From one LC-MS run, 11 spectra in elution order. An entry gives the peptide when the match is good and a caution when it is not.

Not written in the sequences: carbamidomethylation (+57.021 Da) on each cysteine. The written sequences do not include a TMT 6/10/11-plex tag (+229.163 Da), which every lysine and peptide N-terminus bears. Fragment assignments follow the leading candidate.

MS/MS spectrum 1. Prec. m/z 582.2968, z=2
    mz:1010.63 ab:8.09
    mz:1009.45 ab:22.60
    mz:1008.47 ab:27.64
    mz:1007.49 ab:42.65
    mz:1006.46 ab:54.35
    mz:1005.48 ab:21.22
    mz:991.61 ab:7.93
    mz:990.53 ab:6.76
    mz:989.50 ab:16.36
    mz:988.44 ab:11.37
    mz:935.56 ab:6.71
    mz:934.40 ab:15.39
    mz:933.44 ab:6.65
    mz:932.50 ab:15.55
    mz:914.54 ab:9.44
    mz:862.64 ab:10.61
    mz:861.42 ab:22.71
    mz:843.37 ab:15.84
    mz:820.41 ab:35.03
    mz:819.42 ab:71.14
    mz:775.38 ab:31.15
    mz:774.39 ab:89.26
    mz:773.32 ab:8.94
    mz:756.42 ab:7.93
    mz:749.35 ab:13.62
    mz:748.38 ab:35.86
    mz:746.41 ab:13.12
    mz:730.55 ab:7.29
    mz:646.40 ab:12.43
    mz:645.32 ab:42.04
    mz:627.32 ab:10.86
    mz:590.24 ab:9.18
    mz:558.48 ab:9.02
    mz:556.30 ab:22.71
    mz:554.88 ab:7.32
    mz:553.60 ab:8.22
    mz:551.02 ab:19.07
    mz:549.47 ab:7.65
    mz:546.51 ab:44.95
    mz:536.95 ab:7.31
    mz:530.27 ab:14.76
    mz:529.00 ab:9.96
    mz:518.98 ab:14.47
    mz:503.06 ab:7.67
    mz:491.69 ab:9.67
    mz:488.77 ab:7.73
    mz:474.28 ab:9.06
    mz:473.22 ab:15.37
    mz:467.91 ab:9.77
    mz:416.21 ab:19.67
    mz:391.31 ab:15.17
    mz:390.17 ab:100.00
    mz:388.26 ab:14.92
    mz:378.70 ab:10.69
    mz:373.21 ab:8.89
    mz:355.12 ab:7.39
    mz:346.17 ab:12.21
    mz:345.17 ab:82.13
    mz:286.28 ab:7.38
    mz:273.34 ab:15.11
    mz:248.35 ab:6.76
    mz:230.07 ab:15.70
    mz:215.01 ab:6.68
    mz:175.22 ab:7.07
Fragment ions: 175.22 = y1 +R; 390.17 = y4 +SAG; 590.24 = y6 +AE; 748.38 = y8 +GT; 819.42 = y9 +A; 345.17 = b1 +D; 416.21 = b2 +A; 473.22 = b3 +G; 645.32 = b5 +TA; 774.39 = b6 +E; 861.42 = b7 +S; 932.50 = b8 +A; 989.50 = b9 +G; 286.28 = y3-NH3; 373.21 = y4-NH3; 556.30 = b4-H2O; 627.32 = b5-H2O; 756.42 = b6-H2O; 843.37 = b7-H2O; 914.54 = b8-H2O; 388.26 = a2; 746.41 = a6; 391.31 = y4+i; 646.40 = b5+i; 749.35 = y8+i; 775.38 = b6+i; 820.41 = y9+i; 933.44 = b8+i; 990.53 = b9+i
First choice: DAGTAESAGR
Chance of being right: 0.99
Mass error: +0.8 ppm
Protein's organism: Pelagomonas calceolata
Order not fixed by the main ion series: none

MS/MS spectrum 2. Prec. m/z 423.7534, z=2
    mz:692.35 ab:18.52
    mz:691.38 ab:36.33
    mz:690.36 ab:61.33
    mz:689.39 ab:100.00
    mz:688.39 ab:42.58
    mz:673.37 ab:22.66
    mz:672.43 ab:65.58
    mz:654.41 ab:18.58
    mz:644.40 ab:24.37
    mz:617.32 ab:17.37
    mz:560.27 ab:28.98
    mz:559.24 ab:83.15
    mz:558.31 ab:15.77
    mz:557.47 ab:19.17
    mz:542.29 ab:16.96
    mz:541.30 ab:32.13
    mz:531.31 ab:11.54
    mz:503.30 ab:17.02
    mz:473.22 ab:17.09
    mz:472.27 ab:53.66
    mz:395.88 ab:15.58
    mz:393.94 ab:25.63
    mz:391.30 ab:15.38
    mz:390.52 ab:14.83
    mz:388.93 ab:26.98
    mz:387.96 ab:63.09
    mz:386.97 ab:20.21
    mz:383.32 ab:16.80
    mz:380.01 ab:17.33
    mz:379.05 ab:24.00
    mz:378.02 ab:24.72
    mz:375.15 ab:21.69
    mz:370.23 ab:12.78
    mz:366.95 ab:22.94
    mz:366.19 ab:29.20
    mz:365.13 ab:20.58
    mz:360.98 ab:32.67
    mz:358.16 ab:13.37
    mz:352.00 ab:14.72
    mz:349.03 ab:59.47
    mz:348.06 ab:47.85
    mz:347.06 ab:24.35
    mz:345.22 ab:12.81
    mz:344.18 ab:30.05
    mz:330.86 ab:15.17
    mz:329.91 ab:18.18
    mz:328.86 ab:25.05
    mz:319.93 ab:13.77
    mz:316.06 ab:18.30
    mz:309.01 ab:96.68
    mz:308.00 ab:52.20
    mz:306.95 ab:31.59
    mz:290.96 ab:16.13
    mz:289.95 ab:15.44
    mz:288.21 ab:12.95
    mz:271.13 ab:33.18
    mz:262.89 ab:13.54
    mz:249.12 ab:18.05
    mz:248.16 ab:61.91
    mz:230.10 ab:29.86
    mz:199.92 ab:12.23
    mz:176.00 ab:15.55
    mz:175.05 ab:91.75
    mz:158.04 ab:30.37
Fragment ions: 175.05 = y1 +R; 288.21 = y2 +I; 375.15 = y3 +S; 503.30 = y5 +GA; 560.27 = y6 +G; 344.18 = b2 +GG; 472.27 = b4 +GA; 559.24 = b5 +S; 672.43 = b6 +I; 358.16 = y3-NH3; 541.30 = b5-H2O; 473.22 = b4+i; 673.37 = b6+i
First choice: GGGASIR
Chance of being right: 0.35
Competing matches: GGGASLR (0.35); none of these (0.30)
Mass alone cannot separate the I and L versions.

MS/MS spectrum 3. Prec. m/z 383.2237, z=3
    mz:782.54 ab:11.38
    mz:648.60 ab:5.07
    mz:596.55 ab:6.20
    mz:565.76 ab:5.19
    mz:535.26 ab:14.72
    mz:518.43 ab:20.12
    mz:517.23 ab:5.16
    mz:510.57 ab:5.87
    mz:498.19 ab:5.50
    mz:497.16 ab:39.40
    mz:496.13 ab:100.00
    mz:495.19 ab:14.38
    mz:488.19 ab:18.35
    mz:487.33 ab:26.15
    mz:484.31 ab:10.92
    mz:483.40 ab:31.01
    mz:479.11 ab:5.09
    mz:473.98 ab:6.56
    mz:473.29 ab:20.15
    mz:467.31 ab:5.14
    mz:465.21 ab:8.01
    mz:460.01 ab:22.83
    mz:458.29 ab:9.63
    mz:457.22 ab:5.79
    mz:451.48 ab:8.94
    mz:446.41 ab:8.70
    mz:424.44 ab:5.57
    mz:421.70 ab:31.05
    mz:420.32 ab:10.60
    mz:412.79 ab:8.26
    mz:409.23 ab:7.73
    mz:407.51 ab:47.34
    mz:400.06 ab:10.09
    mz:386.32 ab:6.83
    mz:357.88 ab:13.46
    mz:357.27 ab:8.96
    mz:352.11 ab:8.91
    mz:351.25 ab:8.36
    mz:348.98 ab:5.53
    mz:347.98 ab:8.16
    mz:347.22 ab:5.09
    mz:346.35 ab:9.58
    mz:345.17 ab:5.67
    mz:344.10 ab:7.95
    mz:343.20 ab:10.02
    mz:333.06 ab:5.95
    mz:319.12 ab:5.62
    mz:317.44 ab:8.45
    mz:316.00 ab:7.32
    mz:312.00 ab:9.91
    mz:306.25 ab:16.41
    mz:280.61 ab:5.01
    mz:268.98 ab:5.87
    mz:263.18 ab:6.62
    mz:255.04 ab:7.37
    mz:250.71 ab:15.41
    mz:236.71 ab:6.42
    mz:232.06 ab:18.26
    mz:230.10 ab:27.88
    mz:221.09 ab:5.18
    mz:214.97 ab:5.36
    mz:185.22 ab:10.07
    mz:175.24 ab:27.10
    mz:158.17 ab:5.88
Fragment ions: 175.24 = y1 +R; 306.25 = y2 +M; 407.51 = y3 +T; 535.26 = y4 +Q; 648.60 = y5 +L; 250.71 = b2^2 +NR; 421.70 = b5^2 +LQT; 487.33 = b6^2 +M; 158.17 = y1-NH3; 483.40 = b2-NH3; 596.55 = b3-NH3; 484.31 = b2-NH3+i
First choice: NRLQTMR
Chance of being right: 0.95
Mass error: -0.2 ppm
Protein's organism: Pelagomonas calceolata
Order not fixed by the main ion series: N1-R2

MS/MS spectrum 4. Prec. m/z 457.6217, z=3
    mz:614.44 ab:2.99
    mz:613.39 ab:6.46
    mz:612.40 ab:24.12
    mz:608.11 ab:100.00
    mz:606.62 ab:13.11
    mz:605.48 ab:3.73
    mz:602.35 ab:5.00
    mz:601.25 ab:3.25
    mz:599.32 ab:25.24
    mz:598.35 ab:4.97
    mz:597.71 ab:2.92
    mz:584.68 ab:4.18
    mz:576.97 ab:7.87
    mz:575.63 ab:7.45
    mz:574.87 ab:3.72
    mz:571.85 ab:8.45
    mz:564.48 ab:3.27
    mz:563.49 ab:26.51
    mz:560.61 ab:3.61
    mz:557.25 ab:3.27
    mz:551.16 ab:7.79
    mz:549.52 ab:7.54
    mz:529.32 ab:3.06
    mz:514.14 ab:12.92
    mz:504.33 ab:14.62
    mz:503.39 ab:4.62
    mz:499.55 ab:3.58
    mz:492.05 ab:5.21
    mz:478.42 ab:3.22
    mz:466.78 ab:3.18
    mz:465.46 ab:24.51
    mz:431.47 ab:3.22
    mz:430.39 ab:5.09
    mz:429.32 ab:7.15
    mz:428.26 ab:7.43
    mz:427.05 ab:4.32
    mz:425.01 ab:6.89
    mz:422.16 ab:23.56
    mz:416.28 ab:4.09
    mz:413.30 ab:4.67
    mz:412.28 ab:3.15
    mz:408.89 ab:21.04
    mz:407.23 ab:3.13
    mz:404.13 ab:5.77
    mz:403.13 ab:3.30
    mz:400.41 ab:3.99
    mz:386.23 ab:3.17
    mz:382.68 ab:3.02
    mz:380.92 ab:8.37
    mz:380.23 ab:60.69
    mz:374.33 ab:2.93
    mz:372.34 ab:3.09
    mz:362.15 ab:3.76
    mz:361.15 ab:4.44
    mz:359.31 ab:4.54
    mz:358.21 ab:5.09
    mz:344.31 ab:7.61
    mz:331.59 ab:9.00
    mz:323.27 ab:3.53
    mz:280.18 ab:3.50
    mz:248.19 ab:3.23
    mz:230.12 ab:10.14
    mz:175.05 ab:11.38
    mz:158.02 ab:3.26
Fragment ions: 175.05 = y1 +R; 612.40 = y6; 380.23 = b3^2 +KGD; 408.89 = b4^2 +G; 465.46 = b5^2 +I; 514.14 = b6^2 +P; 563.49 = b7^2 +V; 599.32 = b8^2 +A; 613.39 = y6+i
First choice: KGDGIPVAR
Chance of being right: 0.50
Competing matches: none of these (0.50)

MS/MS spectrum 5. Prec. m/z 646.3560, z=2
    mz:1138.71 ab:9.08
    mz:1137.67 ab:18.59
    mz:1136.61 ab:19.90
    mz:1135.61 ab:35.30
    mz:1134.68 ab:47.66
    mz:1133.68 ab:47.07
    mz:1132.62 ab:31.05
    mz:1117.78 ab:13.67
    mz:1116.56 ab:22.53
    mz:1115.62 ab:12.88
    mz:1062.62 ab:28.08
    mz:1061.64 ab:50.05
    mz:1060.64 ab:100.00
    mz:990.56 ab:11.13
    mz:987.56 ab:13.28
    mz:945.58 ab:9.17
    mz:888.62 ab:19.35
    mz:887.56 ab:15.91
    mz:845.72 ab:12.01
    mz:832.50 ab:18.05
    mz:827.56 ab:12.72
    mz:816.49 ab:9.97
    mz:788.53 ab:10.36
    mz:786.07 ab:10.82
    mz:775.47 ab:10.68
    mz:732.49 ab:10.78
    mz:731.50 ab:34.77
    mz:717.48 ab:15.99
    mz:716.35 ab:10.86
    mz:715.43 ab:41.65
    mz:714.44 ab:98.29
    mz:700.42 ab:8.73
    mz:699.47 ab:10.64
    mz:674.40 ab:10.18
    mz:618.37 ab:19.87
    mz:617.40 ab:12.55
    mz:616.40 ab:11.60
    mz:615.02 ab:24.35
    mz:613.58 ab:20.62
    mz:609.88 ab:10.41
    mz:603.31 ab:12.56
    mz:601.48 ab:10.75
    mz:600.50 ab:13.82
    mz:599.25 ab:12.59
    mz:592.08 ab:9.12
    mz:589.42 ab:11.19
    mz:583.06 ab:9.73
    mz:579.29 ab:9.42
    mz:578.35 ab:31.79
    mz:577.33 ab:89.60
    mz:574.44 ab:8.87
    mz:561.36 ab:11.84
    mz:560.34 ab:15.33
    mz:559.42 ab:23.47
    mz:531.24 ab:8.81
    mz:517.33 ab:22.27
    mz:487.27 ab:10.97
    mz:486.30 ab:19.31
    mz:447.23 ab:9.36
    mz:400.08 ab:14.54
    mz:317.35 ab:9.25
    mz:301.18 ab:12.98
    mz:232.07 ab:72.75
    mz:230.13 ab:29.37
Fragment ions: 232.07 = y2 +GR; 561.36 = y5 +TLD; 674.40 = y6 +I; 775.47 = y7 +T; 517.33 = b3 +TGE; 618.37 = b4 +T; 731.50 = b5 +I; 832.50 = b6 +T; 945.58 = b7 +L; 1060.64 = b8 +D; 732.49 = b5+i; 1061.64 = b8+i
First choice: TGETITLDGR
Chance of being right: 0.90
Mass error: -0.6 ppm
Order not fixed by the main ion series: T1-E3, G9-R10

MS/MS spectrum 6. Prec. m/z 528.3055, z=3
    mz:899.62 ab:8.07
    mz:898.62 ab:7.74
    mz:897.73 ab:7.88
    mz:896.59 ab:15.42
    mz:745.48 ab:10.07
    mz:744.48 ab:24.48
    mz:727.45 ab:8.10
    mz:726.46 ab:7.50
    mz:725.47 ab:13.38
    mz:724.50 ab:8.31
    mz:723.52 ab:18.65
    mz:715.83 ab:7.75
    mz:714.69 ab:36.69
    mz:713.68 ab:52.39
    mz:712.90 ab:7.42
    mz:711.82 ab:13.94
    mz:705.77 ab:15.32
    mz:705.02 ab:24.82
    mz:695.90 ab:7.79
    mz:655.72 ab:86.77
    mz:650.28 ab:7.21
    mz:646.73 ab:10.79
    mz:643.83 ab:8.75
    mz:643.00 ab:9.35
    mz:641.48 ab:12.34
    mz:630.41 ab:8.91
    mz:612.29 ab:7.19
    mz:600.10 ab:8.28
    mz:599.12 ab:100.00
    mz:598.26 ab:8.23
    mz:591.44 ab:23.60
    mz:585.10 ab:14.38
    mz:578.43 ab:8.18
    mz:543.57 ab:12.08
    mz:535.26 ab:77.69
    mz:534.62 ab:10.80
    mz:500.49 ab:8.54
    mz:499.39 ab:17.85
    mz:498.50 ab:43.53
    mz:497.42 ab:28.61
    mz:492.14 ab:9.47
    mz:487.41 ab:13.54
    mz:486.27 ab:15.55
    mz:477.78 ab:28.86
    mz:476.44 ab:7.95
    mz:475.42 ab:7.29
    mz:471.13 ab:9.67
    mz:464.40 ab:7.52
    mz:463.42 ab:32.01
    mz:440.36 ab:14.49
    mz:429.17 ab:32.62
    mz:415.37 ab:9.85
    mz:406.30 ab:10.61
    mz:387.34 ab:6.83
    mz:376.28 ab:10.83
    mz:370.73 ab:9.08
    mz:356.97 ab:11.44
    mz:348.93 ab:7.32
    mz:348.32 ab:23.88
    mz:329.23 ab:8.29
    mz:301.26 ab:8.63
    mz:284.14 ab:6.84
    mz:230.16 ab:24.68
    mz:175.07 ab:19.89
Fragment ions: 175.07 = y1 +R; 387.34 = y3 +LV; 630.41 = y5 +DQ; 744.48 = y6 +N; 301.26 = b1 +A; 370.73 = b4^2 +RPW; 535.26 = b7^2 +VND; 599.12 = b8^2 +Q; 655.72 = b9^2 +L; 705.02 = b10^2 +V; 497.42 = y4-H2O; 612.29 = y5-H2O; 440.36 = b2-NH3; 695.90 = b10-H2O^2; 429.17 = a2; 745.48 = y6+i
First choice: ARPWVNDQLVR
Chance of being right: 0.90
Mass error: +0.3 ppm
Order not fixed by the main ion series: R2-W4

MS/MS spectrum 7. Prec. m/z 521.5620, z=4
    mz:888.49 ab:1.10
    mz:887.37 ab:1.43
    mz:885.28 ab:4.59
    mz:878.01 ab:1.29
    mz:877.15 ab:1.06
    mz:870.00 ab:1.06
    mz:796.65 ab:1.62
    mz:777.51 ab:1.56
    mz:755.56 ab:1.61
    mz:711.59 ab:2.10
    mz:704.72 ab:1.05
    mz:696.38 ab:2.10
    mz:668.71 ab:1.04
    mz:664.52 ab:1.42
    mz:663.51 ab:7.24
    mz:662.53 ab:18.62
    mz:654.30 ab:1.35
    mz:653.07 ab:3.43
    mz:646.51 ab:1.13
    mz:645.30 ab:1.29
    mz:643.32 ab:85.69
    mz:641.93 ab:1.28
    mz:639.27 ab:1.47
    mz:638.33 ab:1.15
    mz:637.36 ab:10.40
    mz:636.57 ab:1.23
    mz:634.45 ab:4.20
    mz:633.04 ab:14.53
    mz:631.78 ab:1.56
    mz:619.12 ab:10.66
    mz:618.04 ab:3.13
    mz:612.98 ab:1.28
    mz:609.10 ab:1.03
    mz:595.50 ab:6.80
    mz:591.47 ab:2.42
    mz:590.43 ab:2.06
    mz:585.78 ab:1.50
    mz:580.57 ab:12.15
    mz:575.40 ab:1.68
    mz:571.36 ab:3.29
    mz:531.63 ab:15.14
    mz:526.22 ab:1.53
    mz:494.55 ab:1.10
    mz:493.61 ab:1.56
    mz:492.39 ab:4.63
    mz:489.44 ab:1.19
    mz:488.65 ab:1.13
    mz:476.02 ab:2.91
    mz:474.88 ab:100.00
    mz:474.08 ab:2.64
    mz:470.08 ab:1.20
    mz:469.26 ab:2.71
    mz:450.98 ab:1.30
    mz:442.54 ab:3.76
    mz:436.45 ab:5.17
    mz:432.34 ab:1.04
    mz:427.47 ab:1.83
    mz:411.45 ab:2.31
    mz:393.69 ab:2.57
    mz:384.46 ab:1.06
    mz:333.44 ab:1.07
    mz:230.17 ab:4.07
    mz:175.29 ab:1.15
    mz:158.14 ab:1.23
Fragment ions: no assignments
First choice: unassigned

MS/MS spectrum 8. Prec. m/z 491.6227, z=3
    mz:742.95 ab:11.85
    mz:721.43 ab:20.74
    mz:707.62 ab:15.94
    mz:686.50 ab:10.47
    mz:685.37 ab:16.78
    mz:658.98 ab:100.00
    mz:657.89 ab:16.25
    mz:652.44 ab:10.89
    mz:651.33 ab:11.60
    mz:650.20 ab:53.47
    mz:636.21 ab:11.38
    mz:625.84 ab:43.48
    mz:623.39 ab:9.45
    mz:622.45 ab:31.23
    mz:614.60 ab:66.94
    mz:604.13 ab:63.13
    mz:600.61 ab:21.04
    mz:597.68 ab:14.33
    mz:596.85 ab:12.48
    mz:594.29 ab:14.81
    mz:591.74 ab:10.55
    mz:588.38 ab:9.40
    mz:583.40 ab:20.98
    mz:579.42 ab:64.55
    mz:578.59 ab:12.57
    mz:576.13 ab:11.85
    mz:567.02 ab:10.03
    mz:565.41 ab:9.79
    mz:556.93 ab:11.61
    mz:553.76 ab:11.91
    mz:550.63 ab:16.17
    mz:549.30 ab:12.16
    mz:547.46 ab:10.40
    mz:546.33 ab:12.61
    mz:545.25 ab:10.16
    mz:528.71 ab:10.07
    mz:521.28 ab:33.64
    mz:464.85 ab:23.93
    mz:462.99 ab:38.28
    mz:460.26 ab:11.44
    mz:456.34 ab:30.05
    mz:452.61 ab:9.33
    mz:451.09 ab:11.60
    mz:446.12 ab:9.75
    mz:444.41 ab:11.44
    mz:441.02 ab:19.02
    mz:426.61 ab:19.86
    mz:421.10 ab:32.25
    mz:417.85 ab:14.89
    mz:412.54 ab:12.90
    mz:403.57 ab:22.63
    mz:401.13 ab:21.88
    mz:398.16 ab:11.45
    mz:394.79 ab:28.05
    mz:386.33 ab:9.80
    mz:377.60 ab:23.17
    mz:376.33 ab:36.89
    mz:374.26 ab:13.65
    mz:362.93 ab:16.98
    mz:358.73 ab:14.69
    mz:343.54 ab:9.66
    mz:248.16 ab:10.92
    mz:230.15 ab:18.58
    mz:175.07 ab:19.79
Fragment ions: 175.07 = y1 +R; 374.26 = y4 +GAA; 521.28 = y5 +F; 721.43 = y7 +AE; 417.85 = y8^2 +L; 412.54 = b6^2; 550.63 = b8^2 +EF; 614.60 = b10^2 +GA; 650.20 = y6 or b11^2
First choice: GRPVLAEFGAAR
Chance of being right: 0.90
Mass error: +0.0 ppm
Protein's organism: Pelagomonas calceolata
Order not fixed by the main ion series: G1-V4, G9-A10

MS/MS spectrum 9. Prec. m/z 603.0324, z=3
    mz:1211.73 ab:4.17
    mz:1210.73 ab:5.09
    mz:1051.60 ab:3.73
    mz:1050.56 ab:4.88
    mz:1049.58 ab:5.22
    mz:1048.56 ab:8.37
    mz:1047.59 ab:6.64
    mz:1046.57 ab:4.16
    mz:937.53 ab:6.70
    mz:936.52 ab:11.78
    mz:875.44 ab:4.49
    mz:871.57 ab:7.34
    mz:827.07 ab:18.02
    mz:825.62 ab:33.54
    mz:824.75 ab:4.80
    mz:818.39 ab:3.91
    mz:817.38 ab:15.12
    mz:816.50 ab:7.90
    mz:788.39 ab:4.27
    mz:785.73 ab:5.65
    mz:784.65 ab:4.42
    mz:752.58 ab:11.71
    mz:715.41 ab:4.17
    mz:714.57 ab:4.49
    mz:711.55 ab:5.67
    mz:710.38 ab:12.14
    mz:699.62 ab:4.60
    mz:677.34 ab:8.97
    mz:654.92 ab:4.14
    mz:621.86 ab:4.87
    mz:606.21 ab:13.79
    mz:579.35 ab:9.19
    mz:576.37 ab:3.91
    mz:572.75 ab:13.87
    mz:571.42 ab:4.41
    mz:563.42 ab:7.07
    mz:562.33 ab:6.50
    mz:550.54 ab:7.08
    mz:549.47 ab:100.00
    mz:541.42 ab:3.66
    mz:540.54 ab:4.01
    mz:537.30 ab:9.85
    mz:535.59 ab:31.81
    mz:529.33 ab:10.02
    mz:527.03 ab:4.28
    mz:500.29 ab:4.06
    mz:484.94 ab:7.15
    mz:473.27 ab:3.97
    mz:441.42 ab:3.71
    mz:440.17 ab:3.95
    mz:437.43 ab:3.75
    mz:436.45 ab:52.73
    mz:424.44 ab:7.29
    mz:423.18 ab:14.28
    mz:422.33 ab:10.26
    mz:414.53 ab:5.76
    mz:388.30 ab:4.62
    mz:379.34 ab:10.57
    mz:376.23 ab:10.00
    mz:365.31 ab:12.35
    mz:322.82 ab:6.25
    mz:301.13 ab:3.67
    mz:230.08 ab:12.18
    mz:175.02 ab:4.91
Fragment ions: 175.02 = y1 +R; 500.29 = y4 +PLD; 710.38 = y6 +IP; 936.52 = y8 +PE; 322.82 = b2^2 +KG; 379.34 = b3^2 +L; 871.57 = b4 +N; 436.45 = b4^2; 484.94 = b5^2 +P; 549.47 = b6^2 +E; 1210.73 = b7 +I; 606.21 = b7^2; 817.38 = b11^2; 579.35 = y5-H2O; 711.55 = y6+i; 937.53 = y8+i; 1211.73 = b7+i
First choice: KGLNPEIPPLDR
Chance of being right: 0.95
Mass error: -0.9 ppm
Protein's organism: Pelagomonas calceolata
Order not fixed by the main ion series: K1-G2, P9-D11

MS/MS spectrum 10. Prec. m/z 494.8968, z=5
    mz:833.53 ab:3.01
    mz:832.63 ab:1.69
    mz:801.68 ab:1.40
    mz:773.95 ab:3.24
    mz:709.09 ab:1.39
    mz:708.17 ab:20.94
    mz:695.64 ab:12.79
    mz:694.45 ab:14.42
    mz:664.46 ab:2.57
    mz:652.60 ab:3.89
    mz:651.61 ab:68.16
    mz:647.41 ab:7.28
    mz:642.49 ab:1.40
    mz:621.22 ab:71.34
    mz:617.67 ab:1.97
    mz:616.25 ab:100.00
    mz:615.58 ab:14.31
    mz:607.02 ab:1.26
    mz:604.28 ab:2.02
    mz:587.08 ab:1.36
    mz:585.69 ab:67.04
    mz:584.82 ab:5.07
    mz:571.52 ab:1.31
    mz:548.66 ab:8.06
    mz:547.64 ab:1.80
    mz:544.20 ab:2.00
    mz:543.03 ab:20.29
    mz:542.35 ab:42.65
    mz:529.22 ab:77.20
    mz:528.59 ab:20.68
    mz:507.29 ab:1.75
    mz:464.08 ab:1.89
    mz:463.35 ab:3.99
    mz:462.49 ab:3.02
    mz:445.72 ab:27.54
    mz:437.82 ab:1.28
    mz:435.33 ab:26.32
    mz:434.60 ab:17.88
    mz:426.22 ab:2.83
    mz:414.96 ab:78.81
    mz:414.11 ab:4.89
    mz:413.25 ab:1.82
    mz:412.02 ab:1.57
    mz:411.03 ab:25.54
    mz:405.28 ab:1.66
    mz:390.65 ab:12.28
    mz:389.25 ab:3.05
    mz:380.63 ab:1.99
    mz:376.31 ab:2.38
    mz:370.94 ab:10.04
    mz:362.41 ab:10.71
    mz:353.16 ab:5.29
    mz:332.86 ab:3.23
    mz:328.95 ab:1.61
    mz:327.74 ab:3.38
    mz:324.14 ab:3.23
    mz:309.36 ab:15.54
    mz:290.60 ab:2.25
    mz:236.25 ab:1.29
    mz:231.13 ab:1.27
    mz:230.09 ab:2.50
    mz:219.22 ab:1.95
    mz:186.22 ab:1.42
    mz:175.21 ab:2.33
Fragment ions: 175.21 = y1 +R; 370.94 = y4^2 +HKA; 435.33 = y5^2 +E; 542.35 = y7^2 +VD; 616.25 = y8^2 +F; 411.03 = y8^3; 651.61 = y9^2 +A; 434.60 = y9^3; 708.17 = y10^2 +L; 548.66 = y12^3 +PM; 414.96 = b3^2 +LQK; 463.35 = b4^2 +P; 529.22 = b5^2 +M; 585.69 = b6^2 +L; 621.22 = b7^2 +A; 694.45 = b8^2 +F
First choice: LQKPMLAFVDEHKAR
Chance of being right: 0.95
Mass error: -0.9 ppm
Order not fixed by the main ion series: L1-K3, V9-D10, H12-A14

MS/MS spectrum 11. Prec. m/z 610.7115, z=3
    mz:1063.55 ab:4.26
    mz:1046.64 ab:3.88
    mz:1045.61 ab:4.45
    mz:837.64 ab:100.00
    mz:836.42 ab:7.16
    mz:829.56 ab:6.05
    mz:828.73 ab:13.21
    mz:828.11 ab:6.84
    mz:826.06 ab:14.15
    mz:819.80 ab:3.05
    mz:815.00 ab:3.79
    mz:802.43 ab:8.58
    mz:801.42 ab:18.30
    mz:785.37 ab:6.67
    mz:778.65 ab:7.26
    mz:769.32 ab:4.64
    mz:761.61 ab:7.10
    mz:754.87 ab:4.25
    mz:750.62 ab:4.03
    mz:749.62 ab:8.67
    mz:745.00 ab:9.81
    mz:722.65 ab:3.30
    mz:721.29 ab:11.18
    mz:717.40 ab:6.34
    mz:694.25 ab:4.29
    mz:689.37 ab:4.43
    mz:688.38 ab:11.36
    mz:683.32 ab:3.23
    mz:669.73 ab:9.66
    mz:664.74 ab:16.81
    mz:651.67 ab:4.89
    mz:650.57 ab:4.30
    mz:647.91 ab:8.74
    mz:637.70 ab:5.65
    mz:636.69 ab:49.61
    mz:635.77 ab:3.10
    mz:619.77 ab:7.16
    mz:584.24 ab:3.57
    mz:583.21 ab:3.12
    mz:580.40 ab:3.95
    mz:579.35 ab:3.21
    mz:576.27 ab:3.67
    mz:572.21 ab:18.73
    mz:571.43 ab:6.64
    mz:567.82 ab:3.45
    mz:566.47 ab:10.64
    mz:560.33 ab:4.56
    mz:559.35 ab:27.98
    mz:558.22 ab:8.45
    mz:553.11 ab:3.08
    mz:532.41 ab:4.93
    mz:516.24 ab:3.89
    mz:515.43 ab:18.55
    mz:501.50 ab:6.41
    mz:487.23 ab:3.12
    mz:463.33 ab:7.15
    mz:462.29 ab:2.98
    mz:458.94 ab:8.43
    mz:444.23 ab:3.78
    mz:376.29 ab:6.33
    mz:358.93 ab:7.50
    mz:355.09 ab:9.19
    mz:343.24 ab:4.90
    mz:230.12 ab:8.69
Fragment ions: 688.38 = y7; 801.42 = y8 +L; 636.69 = y10^2 +KL; 343.24 = b1 +L; 444.23 = b2 +T; 559.35 = b3 +D; 458.94 = b4^2 +K; 515.43 = b5^2 +L; 572.21 = b6^2 +L; 664.74 = b8^2 +GQ; 721.29 = b9^2 +L; 749.62 = b10^2 +G; 828.73 = b12^2 +AS; 560.33 = b3+i; 689.37 = y7+i; 802.43 = y8+i
First choice: LTDKLLGQLGASR
Chance of being right: 0.98
Mass error: -0.7 ppm
Protein's organism: Pelagomonas calceolata
Order not fixed by the main ion series: G7-Q8, A11-S12

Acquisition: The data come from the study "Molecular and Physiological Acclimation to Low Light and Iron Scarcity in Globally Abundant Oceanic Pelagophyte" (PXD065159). The sample analysed here came from Pelagomonas calceolata. Cell pellets lysed, proteins reduced, alkylated, trypsin digested, C18 desalted, TMT10plex labelled with pooled reference channels, five sets fractionated by high-pH C18 and analysed on an LTQ Orbitrap Velos. The sample: strain: CCMP1756; material: cells; medium: Aquil synthetic seawater; mixed conditions: iron replete, deplete and resupply at high and low light, day and night, plus pooled reference; fraction: 3. Proteolytic enzyme: trypsin. MS instrument: LTQ Orbitrap Velos | fragmentation: CID. Fragment masses are of low resolution, good to about 0.5 m/z.